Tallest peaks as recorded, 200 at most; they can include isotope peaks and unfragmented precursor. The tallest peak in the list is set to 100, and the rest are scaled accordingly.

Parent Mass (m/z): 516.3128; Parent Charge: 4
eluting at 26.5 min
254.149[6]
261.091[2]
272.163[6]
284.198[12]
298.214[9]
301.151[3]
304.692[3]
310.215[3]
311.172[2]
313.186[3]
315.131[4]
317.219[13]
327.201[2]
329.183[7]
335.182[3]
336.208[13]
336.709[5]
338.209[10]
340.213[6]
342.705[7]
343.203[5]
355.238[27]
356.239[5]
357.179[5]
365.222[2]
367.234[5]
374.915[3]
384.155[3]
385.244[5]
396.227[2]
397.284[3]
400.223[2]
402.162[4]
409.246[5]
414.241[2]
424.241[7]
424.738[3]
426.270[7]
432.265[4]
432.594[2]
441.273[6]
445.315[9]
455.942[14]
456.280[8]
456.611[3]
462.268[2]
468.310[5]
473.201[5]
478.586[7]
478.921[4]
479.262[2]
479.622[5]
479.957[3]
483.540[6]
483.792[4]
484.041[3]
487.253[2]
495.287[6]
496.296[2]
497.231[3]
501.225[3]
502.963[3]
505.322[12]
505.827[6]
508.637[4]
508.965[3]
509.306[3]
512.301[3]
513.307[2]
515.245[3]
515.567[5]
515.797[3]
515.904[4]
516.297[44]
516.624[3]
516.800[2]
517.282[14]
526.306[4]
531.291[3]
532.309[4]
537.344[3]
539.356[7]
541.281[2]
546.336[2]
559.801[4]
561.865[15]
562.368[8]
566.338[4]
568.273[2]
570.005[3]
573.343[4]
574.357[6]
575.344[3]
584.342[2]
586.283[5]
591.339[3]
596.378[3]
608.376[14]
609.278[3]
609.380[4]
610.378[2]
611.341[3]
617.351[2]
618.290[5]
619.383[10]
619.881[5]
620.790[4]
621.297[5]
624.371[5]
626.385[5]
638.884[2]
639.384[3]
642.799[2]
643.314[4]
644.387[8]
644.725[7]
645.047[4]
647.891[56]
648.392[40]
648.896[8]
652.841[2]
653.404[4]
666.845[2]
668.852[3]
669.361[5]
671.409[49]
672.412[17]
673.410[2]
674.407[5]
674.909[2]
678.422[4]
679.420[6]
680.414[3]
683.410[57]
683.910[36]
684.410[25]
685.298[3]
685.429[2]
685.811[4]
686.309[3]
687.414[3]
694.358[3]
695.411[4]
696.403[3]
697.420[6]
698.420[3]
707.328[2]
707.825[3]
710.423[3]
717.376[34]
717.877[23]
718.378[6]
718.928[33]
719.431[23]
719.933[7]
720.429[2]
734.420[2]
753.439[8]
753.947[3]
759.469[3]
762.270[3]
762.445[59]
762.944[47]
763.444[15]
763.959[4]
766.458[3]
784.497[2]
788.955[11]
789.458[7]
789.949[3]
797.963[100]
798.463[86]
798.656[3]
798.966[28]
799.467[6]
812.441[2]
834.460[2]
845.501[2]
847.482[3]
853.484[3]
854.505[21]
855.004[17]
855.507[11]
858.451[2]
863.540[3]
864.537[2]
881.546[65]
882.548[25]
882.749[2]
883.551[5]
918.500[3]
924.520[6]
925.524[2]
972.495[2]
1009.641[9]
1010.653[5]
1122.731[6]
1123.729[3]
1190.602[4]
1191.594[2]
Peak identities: y3 +LGK = 317.219 | y4 +K = 445.315 | y5 +E = 574.357 | y6 +P = 671.409 | y6(2+) = 336.208 | y7 +I = 784.497 | y8 +P = 881.546 | y8(2+) = 441.273 | y9 +K = 1009.641 | y9(2+) = 505.322 | y10 +I = 1122.731 | y10(2+) = 561.865 | y10(3+) = 374.915 | y11(2+) +D = 619.383 | y12(2+) +G = 647.891 | y12(3+) = 432.265 | y13(2+) +A = 683.410 | y13(3+) = 455.942 | y14(2+) +A = 718.928 | y14(3+) = 479.622 | y15(2+) +S = 762.445 | y15(3+) = 508.637 | y16(2+) +A = 797.963 | y16(3+) = 532.309 | y17(2+) +L = 854.505 | y17(3+) = 570.005 | b3 +LQL = 355.238 | b4 +L = 468.310 | b5 +A = 539.356 | b6 +S = 626.385 | b7 +A = 697.420 | b12(2+) = 591.339 | b19(3+) = 639.384 | y6-H2O = 653.404 | y6-H2O(2+) = 327.201 | y8-H2O = 863.540 | y12-H2O(2+) = 638.884 | y13-H2O(2+) = 674.407 | y14-NH3(2+) = 710.423 | y15-H2O(2+) = 753.439 | y16-H2O(2+) = 788.955 | y17-H2O(2+) = 845.501 | b3-NH3 = 338.209 | b6-H2O = 608.376 | b7-H2O = 679.420 | b14-H2O(2+) = 687.414 | int. LAS-H2O = 254.149 | int. LAS = 272.163 | int. LLA = 298.214 | int. ASAA = 301.151 | int. AAGD = 315.131 | int. AGDI = 357.179 | int. LLAS = 385.244 | int. QLLA = 426.270 | int. PIPEKL = 678.422 | y6(2+) isotope = 336.709 | b3 isotope = 356.239 | y13(3+) isotope = 456.280 | y13(3+) 2nd isotope = 456.611 | y14(3+) isotope = 479.957 | y9(2+) isotope = 505.827 | y10(2+) isotope = 562.368 | b6-H2O isotope = 609.380 | y11(2+) isotope = 619.881 | y12(2+) isotope = 648.392 | y12(2+) 2nd isotope = 648.896 | y6 isotope = 672.412 | y6 2nd isotope = 673.410 | y13-H2O(2+) isotope = 674.909 | y13(2+) isotope = 683.910 | y13(2+) 2nd isotope = 684.410 | b7 isotope = 698.420 | y14(2+) isotope = 719.431 | y14(2+) 2nd isotope = 719.933 | y14(2+) 3rd isotope = 720.429 | y15-H2O(2+) isotope = 753.947 | y15(2+) isotope = 762.944 | y15(2+) 2nd isotope = 763.444 | y16-H2O(2+) isotope = 789.458 | y16(2+) isotope = 798.463 | y16(2+) 2nd isotope = 798.966 | y16(2+) 3rd isotope = 799.467 | y17(2+) isotope = 855.004 | y17(2+) 2nd isotope = 855.507 | y8-H2O isotope = 864.537 | y8 isotope = 882.548 | y8 2nd isotope = 883.551 | y9 isotope = 1010.653 | y10 isotope = 1123.729
Hits:
  LQLLASAAGDIKPIPEKLGK (prob. 99%)
Molecular formula: C94H164N24O27
Precursor mass error: +1.1 ppm
Cleavages seen: 16 of 19
Protein's organism: Myxococcus xanthus
Measured neutral mass: 2061.222 Da
Order taken from the database: L1-L3, L18-G19

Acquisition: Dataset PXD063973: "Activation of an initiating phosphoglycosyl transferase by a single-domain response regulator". Sample source (organism): Myxococcus xanthus DK 1622. The sample: strain: DK1622 background; material: cells. The digestion used trypsin. Fragmentation: HCD; instrument: Orbitrap Exploris 480.